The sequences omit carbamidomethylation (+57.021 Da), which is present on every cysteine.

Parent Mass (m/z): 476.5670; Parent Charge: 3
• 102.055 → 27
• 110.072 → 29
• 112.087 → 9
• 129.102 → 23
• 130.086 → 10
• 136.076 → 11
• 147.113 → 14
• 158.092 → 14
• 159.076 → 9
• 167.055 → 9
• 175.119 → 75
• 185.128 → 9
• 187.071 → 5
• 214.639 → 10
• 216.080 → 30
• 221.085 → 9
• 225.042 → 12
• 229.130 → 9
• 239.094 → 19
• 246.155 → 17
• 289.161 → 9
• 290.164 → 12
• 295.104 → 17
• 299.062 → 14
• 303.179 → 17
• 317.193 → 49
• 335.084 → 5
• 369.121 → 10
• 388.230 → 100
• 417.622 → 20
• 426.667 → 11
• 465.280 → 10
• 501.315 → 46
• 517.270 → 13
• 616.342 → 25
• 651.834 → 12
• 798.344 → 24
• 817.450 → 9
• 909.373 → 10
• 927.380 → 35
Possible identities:
- TGAHTTDGGELAAAR (confidence 0.99)
Chemical formula: C57H94N20O23
Monoisotopic mass: 1426.6801 Da
Share of listed intensity explained: 58%
Cleavages seen: 7 of 14
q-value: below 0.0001
Source protein: Winged helix DNA-binding domain-containing protein (FRAAL1614, Q0RQA7)
Species: Frankia alni
Precursor neutral mass: 1426.679 Da
Residues the ladder does not order: T1-G2, A3-G9
Marked peaks: 102.06 [E immonium]; 110.07 [H immonium]; 112.09 [R-NH3 immonium]; 158.09 [y1-NH3]; 159.08 [b2]; 175.12 [y1]; 185.13 [internal-LA]; 187.07 [internal-GE]; 229.13 [y2-NH3]; 246.16 [y2]; 317.19 [y3]; 388.23 [y4]; 501.32 [y5]; 798.34 [b9]; 909.37 [b10-H2O]; 927.38 [b10]

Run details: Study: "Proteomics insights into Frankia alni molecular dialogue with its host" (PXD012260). The specimen is from Frankia alni ACN14a. Proteins briefly run into SDS-PAGE, excised as a single band, trypsin-digested; peptides analysed by nanoLC-MS/MS on a Q Exactive HF. Sample details: strain: ACN14a. Proteins were proteolysed with trypsin.